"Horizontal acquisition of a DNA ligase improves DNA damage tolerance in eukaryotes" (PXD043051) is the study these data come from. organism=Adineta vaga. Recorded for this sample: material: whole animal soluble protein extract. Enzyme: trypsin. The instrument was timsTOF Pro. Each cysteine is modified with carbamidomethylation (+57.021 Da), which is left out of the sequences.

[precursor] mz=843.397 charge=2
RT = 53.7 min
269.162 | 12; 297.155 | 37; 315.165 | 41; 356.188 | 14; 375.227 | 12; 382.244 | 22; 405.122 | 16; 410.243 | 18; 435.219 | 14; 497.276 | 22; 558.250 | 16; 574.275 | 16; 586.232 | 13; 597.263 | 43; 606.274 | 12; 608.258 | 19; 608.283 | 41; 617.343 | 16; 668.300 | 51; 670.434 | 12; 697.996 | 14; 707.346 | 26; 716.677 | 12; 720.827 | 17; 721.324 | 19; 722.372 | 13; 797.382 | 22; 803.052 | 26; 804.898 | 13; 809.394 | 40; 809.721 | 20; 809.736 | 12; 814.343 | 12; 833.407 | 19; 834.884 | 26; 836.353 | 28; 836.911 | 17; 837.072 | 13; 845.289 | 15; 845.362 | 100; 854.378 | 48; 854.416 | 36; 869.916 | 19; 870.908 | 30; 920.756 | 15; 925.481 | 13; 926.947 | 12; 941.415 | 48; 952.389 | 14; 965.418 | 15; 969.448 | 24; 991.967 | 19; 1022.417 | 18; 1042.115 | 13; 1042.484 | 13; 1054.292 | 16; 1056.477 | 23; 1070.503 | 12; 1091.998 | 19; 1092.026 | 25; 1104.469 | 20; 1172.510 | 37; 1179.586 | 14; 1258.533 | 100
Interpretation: LNSISDSDFVTNSMR
Chance of being right: 0.99
Molecular formula: C69H112N20O27S
Calculated mass: 1684.7726 Da
Backbone bonds with an ion: 7 of 14
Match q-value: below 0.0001
Order not fixed by the main ion series: L1-S3, S5-D6, T11-R15
Ions assigned: {"608.283": "y5", "707.346": "y6", "854.416": "y7", "969.448": "y8", "1056.477": "y9", "1258.533": "y11", "315.165": "b3", "720.827": "y13-H2O 2+", "721.324": "y13-NH3 2+", "297.155": "b3-H2O", "410.243": "b4-H2O", "497.276": "b5-H2O", "834.884": "prec-NH3 2+", "405.122": "int SDSD"}